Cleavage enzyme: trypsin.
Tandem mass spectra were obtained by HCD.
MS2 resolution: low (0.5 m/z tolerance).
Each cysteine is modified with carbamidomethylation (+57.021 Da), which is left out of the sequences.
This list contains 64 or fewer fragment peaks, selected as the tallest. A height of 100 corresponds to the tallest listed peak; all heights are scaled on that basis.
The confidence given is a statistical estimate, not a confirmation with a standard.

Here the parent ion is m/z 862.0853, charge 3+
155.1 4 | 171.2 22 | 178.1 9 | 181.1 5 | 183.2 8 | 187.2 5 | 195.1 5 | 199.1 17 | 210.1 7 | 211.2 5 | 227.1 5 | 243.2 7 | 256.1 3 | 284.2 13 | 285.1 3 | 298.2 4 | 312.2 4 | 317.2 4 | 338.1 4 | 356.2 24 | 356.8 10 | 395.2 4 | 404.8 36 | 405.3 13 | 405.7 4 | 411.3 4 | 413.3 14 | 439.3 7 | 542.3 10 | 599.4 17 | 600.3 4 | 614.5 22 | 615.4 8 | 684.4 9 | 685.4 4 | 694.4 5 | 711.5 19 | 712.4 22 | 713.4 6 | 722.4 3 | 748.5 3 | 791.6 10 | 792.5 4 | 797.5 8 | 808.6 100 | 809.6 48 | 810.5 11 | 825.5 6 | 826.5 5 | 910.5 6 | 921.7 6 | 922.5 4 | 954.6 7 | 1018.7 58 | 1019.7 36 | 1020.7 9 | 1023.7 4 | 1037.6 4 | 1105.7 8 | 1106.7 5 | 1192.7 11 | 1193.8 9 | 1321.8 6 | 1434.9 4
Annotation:
mz,ion
317.2,y3
338.1,b3
356.2,y7(2+)
404.8,y8(2+)
411.3,a4
439.3,b4
614.5,y6
615.4,y6 isotope
711.5,y7
722.4,b7
791.6,y8-17
792.5,y8-17 isotope
808.6,y8
809.6,y8 isotope
921.7,y9
922.5,y9 isotope
1018.7,y10
1019.7,y10 isotope
1037.6,b10
1105.7,y11
1106.7,y11 isotope
1192.7,y12
1193.8,y12 isotope
1321.8,y13
1434.9,y14
Candidate sequences:
  [Gln->pyro-Glu]-QEPTPGEEEGILESSPLPPPAEAAR (very high, 99%)
Modified residues: cyclisation to pyroglutamate on the N-terminus
Chemical formula: C112H174N28O42
Share of listed intensity explained: 59%
Bond coverage: 14 of 24
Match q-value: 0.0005
Neutral mass: 2583.234 Da
Residues whose order the peaks leave open: Q1-P3, P5-E7, E8-G10, P20-E22, A23-R25